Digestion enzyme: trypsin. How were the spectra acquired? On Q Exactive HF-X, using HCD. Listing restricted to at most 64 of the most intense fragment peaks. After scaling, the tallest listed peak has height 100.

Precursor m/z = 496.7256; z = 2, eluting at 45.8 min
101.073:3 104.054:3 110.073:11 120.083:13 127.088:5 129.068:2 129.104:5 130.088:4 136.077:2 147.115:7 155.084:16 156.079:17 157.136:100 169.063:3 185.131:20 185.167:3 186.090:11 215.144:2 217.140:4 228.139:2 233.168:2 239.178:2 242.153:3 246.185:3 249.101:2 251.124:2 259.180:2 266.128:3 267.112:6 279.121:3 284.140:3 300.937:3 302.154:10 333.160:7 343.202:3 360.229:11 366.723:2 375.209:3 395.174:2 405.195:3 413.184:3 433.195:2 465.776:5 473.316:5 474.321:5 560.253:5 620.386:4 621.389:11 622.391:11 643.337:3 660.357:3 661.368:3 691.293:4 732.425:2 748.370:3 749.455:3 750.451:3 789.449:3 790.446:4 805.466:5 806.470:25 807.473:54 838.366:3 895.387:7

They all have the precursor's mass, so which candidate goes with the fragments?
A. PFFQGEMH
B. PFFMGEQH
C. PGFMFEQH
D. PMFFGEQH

The answer is C, PGFMFEQH. Compare the matched b and y ions: 2 for A, 4 for B, 10 for C and 4 for D.

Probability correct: 0.99
Assigned peaks:
ion	m/z
y1	156.079
b2	155.084
imm(F)	120.083
imm(H)	110.073
b3	302.154
y7	895.387
y2-17	267.112
y4	560.253
a2	127.088
y5	691.293
imm(Q)	101.073
y2	284.140
y6	838.366
y3	413.184
y2-18	266.128
imm(M)	104.054
y3-18	395.174
b4	433.195